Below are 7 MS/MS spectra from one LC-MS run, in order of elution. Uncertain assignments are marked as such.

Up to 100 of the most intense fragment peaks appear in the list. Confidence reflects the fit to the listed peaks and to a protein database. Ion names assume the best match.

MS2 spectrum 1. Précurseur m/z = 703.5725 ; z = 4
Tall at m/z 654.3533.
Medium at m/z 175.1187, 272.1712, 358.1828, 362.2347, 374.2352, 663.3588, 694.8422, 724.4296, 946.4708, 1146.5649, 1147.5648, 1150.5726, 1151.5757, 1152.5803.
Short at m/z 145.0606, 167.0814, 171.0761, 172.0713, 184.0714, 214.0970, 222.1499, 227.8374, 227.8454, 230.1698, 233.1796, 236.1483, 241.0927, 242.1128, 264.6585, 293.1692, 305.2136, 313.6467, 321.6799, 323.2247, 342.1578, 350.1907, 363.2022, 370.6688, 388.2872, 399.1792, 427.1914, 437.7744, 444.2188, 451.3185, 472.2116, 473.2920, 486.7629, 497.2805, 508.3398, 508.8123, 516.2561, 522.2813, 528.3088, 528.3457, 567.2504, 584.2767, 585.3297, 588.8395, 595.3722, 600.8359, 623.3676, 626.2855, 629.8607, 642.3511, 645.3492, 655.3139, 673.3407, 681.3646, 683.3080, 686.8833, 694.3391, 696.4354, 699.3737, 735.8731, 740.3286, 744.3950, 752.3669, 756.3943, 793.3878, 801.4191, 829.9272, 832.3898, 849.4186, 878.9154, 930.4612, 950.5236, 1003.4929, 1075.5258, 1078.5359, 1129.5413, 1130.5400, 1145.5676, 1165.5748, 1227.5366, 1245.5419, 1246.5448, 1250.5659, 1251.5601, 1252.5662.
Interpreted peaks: 175.1187 y(1), 272.1712 y(2), 305.2136 cleaved tag, 437.7744 y(5)-H3PO4 2+, 444.2188 a(1), 472.2116 b(1), 473.2920 y(6)-H3PO4 2+, 486.7629 y(5) 2+, 508.8123 y(7)-H3PO4 2+, 522.2813 y(6) 2+, 528.3088 b(3)-H3PO4, 585.3297 b(4)-H3PO4, 626.2855 b(3), 629.8607 y(9)-H3PO4 2+, 642.3511 b(5)-H3PO4, 655.3139 a(4), 683.3080 b(4), 686.8833 y(10)-H3PO4 2+, 699.3737 b(6)-H3PO4, 735.8731 y(10) 2+, 740.3286 b(5), 744.3950 y(11)-H3PO4 2+, 756.3943 b(7)-H3PO4, 793.3878 y(11) 2+, 801.4191 y(12)-H3PO4 2+, 829.9272 y(13)-H3PO4 2+, 878.9154 y(13) 2+, 930.4612 y(16)-H3PO4 2+
Match: [TMTpro]-S[Phospho]PGGGGGGGSGNDNNQAATK[TMTpro]S[Phospho]PR [favoured] / [TMTpro]-S[Phospho]PGGGGGGGSGNDNNQAAT[Phospho]K[TMTpro]SPR [outside chance]

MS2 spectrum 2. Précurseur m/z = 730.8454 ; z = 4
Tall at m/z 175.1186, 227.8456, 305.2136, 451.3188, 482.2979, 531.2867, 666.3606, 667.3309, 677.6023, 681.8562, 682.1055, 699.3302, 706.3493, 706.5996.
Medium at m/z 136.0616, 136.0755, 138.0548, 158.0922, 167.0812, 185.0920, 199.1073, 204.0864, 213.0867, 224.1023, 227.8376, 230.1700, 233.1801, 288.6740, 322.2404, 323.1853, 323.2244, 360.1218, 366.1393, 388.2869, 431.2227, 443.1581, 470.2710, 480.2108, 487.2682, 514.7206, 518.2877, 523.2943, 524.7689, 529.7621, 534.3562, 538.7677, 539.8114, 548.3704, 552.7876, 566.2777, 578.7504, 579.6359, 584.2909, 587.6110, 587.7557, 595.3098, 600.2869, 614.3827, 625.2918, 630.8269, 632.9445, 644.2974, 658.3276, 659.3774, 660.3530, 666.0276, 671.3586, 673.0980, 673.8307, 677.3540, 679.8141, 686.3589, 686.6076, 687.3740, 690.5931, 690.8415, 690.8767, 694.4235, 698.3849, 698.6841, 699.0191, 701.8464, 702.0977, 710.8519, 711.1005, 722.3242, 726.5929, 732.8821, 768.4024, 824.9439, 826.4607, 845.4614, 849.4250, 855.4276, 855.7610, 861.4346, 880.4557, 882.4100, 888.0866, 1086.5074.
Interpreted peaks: 158.0922 y(1)-NH3, 175.1186 y(1), 288.6740 b(2) 2+, 305.2136 cleaved tag, 323.1853 b(3)-H3PO4 2+, 431.2227 b(5)-H3PO4 2+, 480.2108 b(5) 2+, 482.2979 y(6) 2+, 514.7206 b(6)-H2O 2+, 531.2867 y(5), 538.7677 b(7)-H3PO4 2+, 539.8114 y(7) 2+, 578.7504 b(7)-H2O 2+, 587.7557 b(7) 2+, 595.3098 b(8)-H3PO4 2+, 630.8269 b(9)-H3PO4 2+, 644.2974 b(8) 2+, 679.8141 b(9) 2+, 706.3493 p-H3PO4 4+, 706.5996 p-H3PO4 4+ 13C, 726.5929 p-NH3 4+, 732.8821 y(11)-H3PO4 2+, 768.4024 y(12)-H3PO4 2+, 824.9439 y(13)-H3PO4 2+, 861.4346 b(5)-H3PO4
Match: [TMTpro]-RDS[Phospho]SESQLASTES[Phospho]DK[TMTpro]PTTGR [uncertain] / [TMTpro]-RDS[Phospho]SESQLAS[Phospho]TESDK[TMTpro]PTTGR [outside chance] / [TMTpro]-RDS[Phospho]SESQLAST[Phospho]ESDK[TMTpro]PTTGR [outside chance]

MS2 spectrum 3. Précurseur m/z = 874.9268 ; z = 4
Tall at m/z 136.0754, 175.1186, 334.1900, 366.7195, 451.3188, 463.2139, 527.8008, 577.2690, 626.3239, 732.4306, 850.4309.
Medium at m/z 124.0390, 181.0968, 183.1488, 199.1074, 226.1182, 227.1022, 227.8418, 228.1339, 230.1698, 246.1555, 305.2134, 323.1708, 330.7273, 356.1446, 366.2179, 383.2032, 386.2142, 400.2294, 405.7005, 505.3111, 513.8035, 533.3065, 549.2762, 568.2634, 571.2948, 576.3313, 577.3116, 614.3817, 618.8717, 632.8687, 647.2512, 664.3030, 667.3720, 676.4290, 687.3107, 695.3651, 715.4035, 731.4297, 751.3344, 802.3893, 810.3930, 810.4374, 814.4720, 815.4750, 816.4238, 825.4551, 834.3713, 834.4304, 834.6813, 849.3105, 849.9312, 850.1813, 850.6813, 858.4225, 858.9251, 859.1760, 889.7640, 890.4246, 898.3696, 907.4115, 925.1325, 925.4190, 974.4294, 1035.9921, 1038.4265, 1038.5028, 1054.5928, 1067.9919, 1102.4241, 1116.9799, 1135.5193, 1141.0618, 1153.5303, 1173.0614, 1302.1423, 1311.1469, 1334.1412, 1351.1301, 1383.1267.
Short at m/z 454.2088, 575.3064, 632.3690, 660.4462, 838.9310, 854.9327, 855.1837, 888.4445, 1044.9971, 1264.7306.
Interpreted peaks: 175.1186 y(1), 305.2134 cleaved tag, 323.1708 int(PPQ), 356.1446 int(PEE), 366.7195 b(4) 2+, 383.2032 y(3)-NH3, 400.2294 y(3), 527.8008 b(7) 2+, 533.3065 int(PPQPL), 576.3313 b(8) 2+, 626.3239 y(5), 632.8687 b(9) 2+, 715.4035 b(4)-NH3, 732.4306 b(4), 810.4374 b(12) 2+, 850.4309 p-H3PO4 4+, 850.6813 p-H3PO4 4+ 13C, 858.9251 p-CH4SO 4+, 859.1760 p-CH4SO 4+ 13C, 890.4246 y(16)-H3PO4 2+, 1054.5928 b(7), 1067.9919 y(19)-H3PO4 2+, 1116.9799 y(19) 2+, 1173.0614 y(21)-H3PO4 2+, 1264.7306 b(9), 1334.1412 y(24)-H3PO4 2+, 1351.1301 y(24)-CH4SO 2+, 1383.1267 y(24) 2+
Match: [TMTpro]-RVGDPPQPLPEEPM[Oxidation]EVQGAERAS[Phospho]PEPQR [probable]
PTMs: a TMTpro tag on the N-terminus, oxidation on M14 and phosphorylation on S23
Order taken from the database: R1-D4, P5-Q7, P10-E12, P13-S23, P24-E25, P26-Q27

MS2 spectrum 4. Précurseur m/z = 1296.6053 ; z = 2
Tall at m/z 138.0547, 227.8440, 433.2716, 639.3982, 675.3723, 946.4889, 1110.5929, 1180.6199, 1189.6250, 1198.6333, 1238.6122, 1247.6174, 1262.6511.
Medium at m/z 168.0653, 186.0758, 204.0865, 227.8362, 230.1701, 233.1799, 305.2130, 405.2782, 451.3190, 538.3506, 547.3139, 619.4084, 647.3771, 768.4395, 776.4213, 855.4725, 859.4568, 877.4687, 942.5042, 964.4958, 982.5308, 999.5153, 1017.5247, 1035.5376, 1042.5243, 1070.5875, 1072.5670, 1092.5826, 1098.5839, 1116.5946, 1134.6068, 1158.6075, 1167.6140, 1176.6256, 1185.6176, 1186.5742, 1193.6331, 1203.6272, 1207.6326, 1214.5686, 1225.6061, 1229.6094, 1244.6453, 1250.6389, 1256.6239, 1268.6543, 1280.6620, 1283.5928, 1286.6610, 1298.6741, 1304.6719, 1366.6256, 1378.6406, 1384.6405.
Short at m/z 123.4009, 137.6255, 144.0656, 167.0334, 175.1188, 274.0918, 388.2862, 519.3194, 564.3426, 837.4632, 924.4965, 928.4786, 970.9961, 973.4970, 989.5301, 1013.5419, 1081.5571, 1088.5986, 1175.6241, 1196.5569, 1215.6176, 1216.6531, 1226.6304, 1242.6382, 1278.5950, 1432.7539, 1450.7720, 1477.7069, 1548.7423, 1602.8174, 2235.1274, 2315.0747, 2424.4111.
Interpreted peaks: 305.2130 cleaved tag, 405.2782 a(1), 433.2716 b(1), 451.3190 y(1), 519.3194 a(2), 538.3506 y(2), 547.3139 b(2), 639.3982 y(3), 647.3771 a(3), 675.3723 b(3), 768.4395 y(4), 776.4213 b(4), 837.4632 y(5)-H2O, 855.4725 y(5), 859.4568 b(5)-H2O, 877.4687 b(5), 924.4965 y(6)-H2O, 942.5042 y(6), 946.4889 b(6)-H3PO4, 1013.5419 y(7), 1017.5247 b(7)-H3PO4, 1092.5826 y(8)-H2O, 1110.5929 y(8), 1116.5946 b(8)-H3PO4, 1186.5742 a(8), 1193.6331 y(9)-H3PO4, 1196.5569 b(8)-H2O, 1203.6272 b(9)-H3PO4, 1214.5686 b(8), 1247.6174 p-H3PO4 2+, 1280.6620 y(10)-H3PO4, 1283.5928 b(9)-H2O, 1378.6406 y(10), 1384.6405 b(10)-H3PO4, 1450.7720 y(12)-H3PO4, 1477.7069 y(11), 1548.7423 y(12)
Match: [TMTpro]-QNQTTS[Phospho]AVST[Phospho]PASSETSK[TMTpro] [secure]
PTMs: a TMTpro tag on the N-terminus, phosphorylation on S6, phosphorylation on T10 and a TMTpro tag on K18
Order taken from the database: S9-T10

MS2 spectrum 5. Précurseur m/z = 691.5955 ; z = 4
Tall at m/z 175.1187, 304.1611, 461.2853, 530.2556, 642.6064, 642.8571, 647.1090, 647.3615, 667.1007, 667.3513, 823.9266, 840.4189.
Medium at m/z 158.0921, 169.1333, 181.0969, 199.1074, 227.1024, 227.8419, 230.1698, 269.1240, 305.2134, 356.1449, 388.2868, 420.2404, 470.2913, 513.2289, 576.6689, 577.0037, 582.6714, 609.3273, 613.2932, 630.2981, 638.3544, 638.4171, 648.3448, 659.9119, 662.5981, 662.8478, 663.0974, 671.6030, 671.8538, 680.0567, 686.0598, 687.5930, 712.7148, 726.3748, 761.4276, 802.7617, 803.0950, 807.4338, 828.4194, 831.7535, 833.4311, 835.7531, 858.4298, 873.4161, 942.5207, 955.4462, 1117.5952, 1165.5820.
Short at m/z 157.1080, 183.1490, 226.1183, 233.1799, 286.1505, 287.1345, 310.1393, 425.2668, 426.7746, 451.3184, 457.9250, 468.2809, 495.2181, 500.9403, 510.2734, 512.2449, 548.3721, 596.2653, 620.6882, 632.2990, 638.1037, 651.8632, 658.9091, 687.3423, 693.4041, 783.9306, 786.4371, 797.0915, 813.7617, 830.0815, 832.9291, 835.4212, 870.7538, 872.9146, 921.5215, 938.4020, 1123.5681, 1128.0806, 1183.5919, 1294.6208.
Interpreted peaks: 157.1080 y(1)-H2O, 158.0921 y(1)-NH3, 175.1187 y(1), 286.1505 y(2)-H2O, 287.1345 y(2)-NH3, 304.1611 y(2), 305.2134 cleaved tag, 356.1449 int(PEE), 420.2404 b(1), 426.7746 b(2) 2+, 457.9250 b(6) 3+, 461.2853 b(3)-H3PO4 2+, 500.9403 b(7) 3+, 510.2734 b(3) 2+, 512.2449 y(4)-H2O, 513.2289 y(4)-NH3, 530.2556 y(4), 609.3273 b(10) 3+, 613.2932 y(5)-H3PO4, 667.1007 p-H3PO4 4+, 667.3513 p-H3PO4 4+ 13C, 687.3423 p-NH3 4+, 687.5930 p-NH3 4+ 13C, 726.3748 y(6)-H3PO4, 823.9266 y(14)-H3PO4 2+, 840.4189 y(7)-H3PO4, 872.9146 y(14) 2+, 873.4161 y(14) 2+ 13C, 921.5215 b(11)-H3PO4 2+, 938.4020 y(7), 955.4462 y(8)-H3PO4, 1123.5681 y(16)-H3PO4 2+, 1165.5820 y(10)-H3PO4, 1294.6208 y(11)-H3PO4
Match: [TMTpro]-DK[TMTpro]S[Phospho]PVREPIDNLT[Phospho]PEER [secure]
PTMs: a TMTpro tag on the N-terminus, a TMTpro tag on K2, phosphorylation on S3 and phosphorylation on T13
Order taken from the database: P4-R6, P8-D10, N11-T13, P14-E15

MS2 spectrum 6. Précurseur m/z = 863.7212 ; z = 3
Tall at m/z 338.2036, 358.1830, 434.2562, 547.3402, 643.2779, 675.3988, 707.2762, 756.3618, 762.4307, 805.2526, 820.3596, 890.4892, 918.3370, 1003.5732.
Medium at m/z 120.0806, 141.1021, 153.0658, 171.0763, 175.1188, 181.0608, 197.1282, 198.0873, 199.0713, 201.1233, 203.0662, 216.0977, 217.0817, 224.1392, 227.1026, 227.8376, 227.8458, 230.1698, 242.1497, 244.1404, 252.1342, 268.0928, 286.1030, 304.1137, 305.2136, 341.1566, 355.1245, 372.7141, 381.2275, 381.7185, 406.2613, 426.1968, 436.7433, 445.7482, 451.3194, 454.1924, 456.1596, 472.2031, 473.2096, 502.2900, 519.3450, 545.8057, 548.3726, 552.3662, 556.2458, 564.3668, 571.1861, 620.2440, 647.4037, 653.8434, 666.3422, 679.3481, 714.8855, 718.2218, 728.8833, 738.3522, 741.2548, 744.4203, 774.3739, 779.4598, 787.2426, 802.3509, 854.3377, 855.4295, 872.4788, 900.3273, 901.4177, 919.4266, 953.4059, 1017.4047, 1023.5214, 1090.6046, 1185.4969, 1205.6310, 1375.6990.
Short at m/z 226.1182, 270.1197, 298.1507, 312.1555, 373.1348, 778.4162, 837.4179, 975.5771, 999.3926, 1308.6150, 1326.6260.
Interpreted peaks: 175.1188 y(1), 198.0873 int(QS-H2O), 199.0713 int(DT-H2O), 201.1233 int(IS), 203.0662 int(SD), 216.0977 int(QS), 217.0817 int(DT), 242.1497 int(LQ), 244.1404 y(2)-H3PO4, 286.1030 int(SDT-H2O), 304.1137 int(SDT), 305.2136 cleaved tag, 358.1830 y(3)-H3PO4, 406.2613 a(1), 434.2562 b(1), 456.1596 y(3), 473.2096 y(4)-H3PO4, 519.3450 a(2), 547.3402 b(2), 571.1861 y(4), 620.2440 y(5)-H3PO4, 647.4037 a(3), 675.3988 b(3), 707.2762 y(6)-H3PO4, 718.2218 y(5), 741.2548 y(6)-CH4SO, 744.4203 b(4)-H2O, 762.4307 b(4), 787.2426 y(6)-H2O, 805.2526 y(6), 820.3596 y(7)-H3PO4, 854.3377 y(7)-CH4SO, 872.4788 b(5)-H2O, 890.4892 b(5), 900.3273 y(7)-H2O, 918.3370 y(7), 919.4266 y(8)-H3PO4, 953.4059 y(8)-CH4SO, 975.5771 a(6), 999.3926 y(8)-H2O, 1003.5732 b(6), 1017.4047 y(8), 1090.6046 b(7), 1185.4969 y(10)-H3PO4, 1205.6310 b(8), 1375.6990 b(10)-H3PO4
Match: [TMTpro]-ELQSQISDTS[Phospho]VVLSM[Oxidation]DNS[Phospho]R [secure]
PTMs: a TMTpro tag on the N-terminus, phosphorylation on S10, oxidation on M15 and phosphorylation on S18
Order taken from the database: T9-V11, N17-S18

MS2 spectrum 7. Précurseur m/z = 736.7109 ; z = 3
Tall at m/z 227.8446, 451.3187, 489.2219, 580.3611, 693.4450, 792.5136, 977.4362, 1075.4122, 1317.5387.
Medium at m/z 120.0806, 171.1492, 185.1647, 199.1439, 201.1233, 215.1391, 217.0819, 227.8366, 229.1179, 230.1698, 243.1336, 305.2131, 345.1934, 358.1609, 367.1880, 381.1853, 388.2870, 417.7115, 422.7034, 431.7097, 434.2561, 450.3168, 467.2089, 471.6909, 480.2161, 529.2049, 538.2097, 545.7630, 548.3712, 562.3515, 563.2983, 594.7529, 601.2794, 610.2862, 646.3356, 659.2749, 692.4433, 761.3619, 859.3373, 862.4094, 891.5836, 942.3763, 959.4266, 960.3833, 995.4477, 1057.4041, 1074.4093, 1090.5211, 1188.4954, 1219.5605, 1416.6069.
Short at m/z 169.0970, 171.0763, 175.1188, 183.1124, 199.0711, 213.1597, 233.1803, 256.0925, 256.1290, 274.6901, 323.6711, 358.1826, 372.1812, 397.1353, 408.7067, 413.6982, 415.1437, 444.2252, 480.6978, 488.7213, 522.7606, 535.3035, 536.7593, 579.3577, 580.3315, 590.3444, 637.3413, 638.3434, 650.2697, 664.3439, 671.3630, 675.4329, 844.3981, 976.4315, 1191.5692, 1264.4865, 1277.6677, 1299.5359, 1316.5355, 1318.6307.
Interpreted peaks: 171.1492 int(VV-CO), 185.1647 int(VL-CO), 199.0711 int(DT-H2O), 199.1439 int(VV), 201.1233 int(DL-CO), 213.1597 int(VL), 215.1391 int(LE-CO), 217.0819 int(DT), 229.1179 int(DL), 243.1336 int(LE), 305.2131 cleaved tag, 358.1609 int(DLE), 434.2561 b(1), 451.3187 y(1), 535.3035 a(2), 562.3515 y(2)-H2O, 563.2983 b(2), 580.3611 y(2), 646.3356 b(3)-H3PO4, 675.4329 y(3)-H2O, 693.4450 y(3), 761.3619 b(4)-H3PO4, 792.5136 y(4), 859.3373 b(4), 862.4094 b(5)-H3PO4, 891.5836 y(5), 942.3763 b(5)-H2O, 960.3833 b(5), 977.4362 b(6)-H3PO4, 1057.4041 b(6)-H2O, 1075.4122 b(6), 1090.5211 b(7)-H3PO4, 1188.4954 b(7), 1219.5605 b(8)-H3PO4, 1299.5359 b(8)-H2O, 1317.5387 b(8), 1318.6307 b(9)-H3PO4, 1416.6069 b(9)
Match: [TMTpro]-EET[Phospho]DTDLEVVLEK[TMTpro] [secure]
PTMs: a TMTpro tag on the N-terminus, phosphorylation on T3 and a TMTpro tag on K13
Order taken from the database: T3-D4

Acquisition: This one is from Homo sapiens. Cell pellets lysed in guanidine HCl, reduced, alkylated, LysC/trypsin digested, TMTpro 18-plex labelled and pooled; TiO2 phosphopeptide enrichment with flow-through kept; high-pH reversed-phase fractionation; Orbitrap LC-MS/MS with HCD MS2. Sample conditions: method: TMTpro 18-plex, Orbitrap HCD MS2. Protein cleavage by trypsin. Which fragmentation method? HCD.